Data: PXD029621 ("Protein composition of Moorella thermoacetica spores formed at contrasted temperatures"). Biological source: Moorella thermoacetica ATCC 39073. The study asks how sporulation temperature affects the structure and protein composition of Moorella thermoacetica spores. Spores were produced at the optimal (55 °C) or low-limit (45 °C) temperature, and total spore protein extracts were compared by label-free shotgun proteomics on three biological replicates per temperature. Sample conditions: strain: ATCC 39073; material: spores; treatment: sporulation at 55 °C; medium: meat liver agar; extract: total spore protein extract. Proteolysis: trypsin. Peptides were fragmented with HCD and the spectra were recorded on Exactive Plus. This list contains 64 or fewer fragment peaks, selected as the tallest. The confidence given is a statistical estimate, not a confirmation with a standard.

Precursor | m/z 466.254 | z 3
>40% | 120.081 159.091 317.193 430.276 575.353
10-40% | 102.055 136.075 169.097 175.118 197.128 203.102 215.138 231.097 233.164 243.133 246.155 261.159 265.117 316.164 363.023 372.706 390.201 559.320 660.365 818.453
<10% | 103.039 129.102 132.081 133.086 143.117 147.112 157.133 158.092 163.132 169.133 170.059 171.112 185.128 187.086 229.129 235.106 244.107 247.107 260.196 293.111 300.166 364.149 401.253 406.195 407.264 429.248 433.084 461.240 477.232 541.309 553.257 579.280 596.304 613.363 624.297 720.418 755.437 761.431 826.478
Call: FLEYALTELAAR, 99%
Mods: none; Matched intensity: 58%; Bonds covered: 9 of 11
Explained peaks: 102.06: E immonium, 120.08: F immonium, 136.08: Y immonium, 157.13: internal AL-CO, 158.09: y1-NH3, 175.12: y1, 185.13: internal AL, 197.13: internal LT-H2O, 203.10: internal TE-CO, 215.14: internal LT, 229.13: y2-NH3, 231.10: internal TE, 233.16: a2, 235.11: internal YA, 243.13: internal LE, 246.16: y2, 261.16: b2, 265.12: internal EY-CO, 293.11: internal EY, 300.17: y3-NH3, 317.19: y3, 364.15: internal EYA, 390.20: b3, 406.20: internal LEY, 430.28: y4, 477.23: internal LEYA, 541.31: y5-H2O, 559.32: y5, 596.30: a5, 624.30: b5, 660.37: y6, 755.44: y7-H2O, 826.48: y8-H2O